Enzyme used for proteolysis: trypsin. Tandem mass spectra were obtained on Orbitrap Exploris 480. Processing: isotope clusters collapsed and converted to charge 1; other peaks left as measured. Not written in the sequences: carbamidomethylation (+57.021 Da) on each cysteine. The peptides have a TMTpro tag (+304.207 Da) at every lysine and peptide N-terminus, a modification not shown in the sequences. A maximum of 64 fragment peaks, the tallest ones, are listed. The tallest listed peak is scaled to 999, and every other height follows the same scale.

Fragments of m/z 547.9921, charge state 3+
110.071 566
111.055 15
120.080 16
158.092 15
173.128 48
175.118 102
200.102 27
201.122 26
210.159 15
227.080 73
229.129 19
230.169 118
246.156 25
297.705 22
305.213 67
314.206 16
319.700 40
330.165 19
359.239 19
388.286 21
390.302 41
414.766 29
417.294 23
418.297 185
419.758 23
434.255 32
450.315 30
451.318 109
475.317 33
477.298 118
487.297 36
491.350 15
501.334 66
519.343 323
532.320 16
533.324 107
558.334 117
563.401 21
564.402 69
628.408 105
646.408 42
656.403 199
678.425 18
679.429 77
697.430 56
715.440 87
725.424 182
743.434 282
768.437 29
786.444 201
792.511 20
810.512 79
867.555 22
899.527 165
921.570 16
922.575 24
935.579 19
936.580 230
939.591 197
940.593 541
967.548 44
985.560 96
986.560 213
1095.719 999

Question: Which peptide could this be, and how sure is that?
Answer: LTHSLEVAQIAR, probability 0.99

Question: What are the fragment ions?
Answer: Imm-H at 110.071, y(1)-NH3 at 158.092, int(SL-CO) at 173.128, y(1) at 175.118, int(AQ) at 200.102, int(SL) at 201.122, y(2)-NH3 at 229.129, y(2) at 246.156, intact tag at 305.213, b(3)-H2O++ at 319.700, int(SLE) at 330.165, y(3) at 359.239, a(1) at 390.302, b(1) at 418.297, b(5)-H2O++ at 419.758, y(4) at 487.297, a(2) at 491.350, b(2)-H2O at 501.334, b(2) at 519.343, y(5) at 558.334, a(3) at 628.408, b(3) at 656.403, a(4) at 715.440, b(4)-H2O at 725.424, b(4) at 743.434, y(7)-H2O at 768.437, y(7) at 786.444, y(8) at 899.527, b(6)-H2O at 967.548, b(6) at 985.560, y(9) at 986.560

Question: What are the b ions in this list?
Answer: b1, b2, b3, b4 and b6.

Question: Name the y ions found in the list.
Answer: y1, y2, y3, y4, y5, y7, y8 and y9.

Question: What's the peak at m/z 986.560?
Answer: Identity of m/z 986.560: y(9) - the last 9 residues (SLEVAQIAR), charge 1+.